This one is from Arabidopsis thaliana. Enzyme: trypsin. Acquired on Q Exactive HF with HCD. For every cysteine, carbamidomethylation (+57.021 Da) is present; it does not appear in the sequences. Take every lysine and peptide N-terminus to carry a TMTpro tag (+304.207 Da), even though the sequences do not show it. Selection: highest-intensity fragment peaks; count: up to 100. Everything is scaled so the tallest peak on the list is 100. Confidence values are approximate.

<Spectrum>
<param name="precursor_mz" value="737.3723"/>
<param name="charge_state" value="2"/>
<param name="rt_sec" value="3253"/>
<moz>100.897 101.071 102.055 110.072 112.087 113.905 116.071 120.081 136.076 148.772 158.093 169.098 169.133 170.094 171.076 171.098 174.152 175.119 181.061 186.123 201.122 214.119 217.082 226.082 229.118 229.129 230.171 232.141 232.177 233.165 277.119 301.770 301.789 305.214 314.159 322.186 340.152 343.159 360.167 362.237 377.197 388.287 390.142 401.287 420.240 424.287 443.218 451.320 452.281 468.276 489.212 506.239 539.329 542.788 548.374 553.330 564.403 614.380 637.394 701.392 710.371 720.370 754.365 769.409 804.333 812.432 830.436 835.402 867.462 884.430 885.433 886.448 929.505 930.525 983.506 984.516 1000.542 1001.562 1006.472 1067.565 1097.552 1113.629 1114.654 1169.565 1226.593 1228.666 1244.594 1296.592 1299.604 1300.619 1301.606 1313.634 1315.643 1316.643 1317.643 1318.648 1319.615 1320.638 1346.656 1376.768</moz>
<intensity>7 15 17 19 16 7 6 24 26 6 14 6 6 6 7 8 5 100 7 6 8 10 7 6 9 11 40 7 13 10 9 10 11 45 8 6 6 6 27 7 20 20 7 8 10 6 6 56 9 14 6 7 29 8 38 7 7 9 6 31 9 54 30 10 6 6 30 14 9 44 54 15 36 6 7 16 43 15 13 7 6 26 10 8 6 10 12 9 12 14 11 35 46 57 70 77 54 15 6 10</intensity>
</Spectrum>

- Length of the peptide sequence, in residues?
  10 amino acid residues.

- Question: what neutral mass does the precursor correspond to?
  A neutral mass of 1472.730 Da follows from (m/z − 1.00728) × 2.

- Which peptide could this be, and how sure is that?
  1) YGNDLTEMAR	high

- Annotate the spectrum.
  175.119,y1
377.197,y3
506.239,y4
720.370,y6
835.402,y7
1006.472,y9
468.276,b1
754.365,b4
867.462,b5
1097.552,b7
1299.604,b9
158.093,y1-NH3
229.129,y2-NH3
360.167,y3-NH3
489.212,y4-NH3
343.159,internal NDL
102.055,imm(E)
112.087,imm(R-NH3)
136.076,imm(Y)
305.214,intact tag

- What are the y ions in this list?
  y1, y3, y4, y6, y7 and y9.

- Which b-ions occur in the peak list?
  b1, b4, b5, b7 and b9.

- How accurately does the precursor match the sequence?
  The calculated m/z equals 737.3700; accordingly, the error equals +3.1 ppm.

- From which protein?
  Chaperone protein ClpB4, mitochondrial (CLPB4, Q8VYJ7), residues 245 to 254; it is shared, with other genes numbering 4.